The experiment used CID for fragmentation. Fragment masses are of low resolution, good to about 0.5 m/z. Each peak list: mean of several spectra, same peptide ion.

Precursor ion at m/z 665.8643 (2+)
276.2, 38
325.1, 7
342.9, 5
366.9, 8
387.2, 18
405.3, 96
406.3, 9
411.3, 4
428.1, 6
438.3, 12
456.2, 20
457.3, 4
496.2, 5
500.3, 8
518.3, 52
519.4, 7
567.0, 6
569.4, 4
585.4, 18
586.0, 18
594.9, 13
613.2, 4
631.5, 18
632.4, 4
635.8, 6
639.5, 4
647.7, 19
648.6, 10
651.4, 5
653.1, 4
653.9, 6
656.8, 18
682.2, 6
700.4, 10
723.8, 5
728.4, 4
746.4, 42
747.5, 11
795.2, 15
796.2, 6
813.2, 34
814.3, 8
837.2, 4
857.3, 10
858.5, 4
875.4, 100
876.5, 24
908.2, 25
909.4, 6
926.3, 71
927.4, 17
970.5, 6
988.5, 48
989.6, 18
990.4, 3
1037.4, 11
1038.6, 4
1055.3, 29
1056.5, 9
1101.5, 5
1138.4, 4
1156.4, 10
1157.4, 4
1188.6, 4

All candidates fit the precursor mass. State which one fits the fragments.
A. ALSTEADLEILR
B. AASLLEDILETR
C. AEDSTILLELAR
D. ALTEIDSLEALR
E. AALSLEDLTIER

B: AASLLEDILETR.

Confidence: very high
Peak identities:
m/z 276.2: y(2)
m/z 325.1: b(4)-18
m/z 387.2: y(3)-18
m/z 405.3: y(3)
m/z 406.3: y(3) isotope
m/z 438.3: b(5)-18 or y(7)^2+
m/z 456.2: b(5)
m/z 457.3: b(5) isotope
m/z 500.3: y(4)-18
m/z 518.3: y(4)
m/z 519.4: y(4) isotope
m/z 585.4: b(6)
m/z 586.0: y(10)-18^2+
m/z 594.9: y(10)^2+
m/z 631.5: y(5)
m/z 632.4: y(5) isotope
m/z 656.8: parent-18^2+
m/z 682.2: b(7)-18
m/z 700.4: b(7)
m/z 728.4: y(6)-18
m/z 746.4: y(6)
m/z 747.5: y(6) isotope
m/z 813.2: b(8)
m/z 814.3: b(8) isotope
m/z 875.4: y(7)
m/z 876.5: y(7) isotope
m/z 926.3: b(9)
m/z 927.4: b(9) isotope
m/z 970.5: y(8)-18
m/z 988.5: y(8)
m/z 989.6: y(8) isotope
m/z 1037.4: b(10)-18
m/z 1038.6: b(10)-18 isotope
m/z 1055.3: b(10)
m/z 1056.5: b(10) isotope
m/z 1101.5: y(9)
m/z 1156.4: b(11)
m/z 1157.4: b(11) isotope
m/z 1188.6: y(10)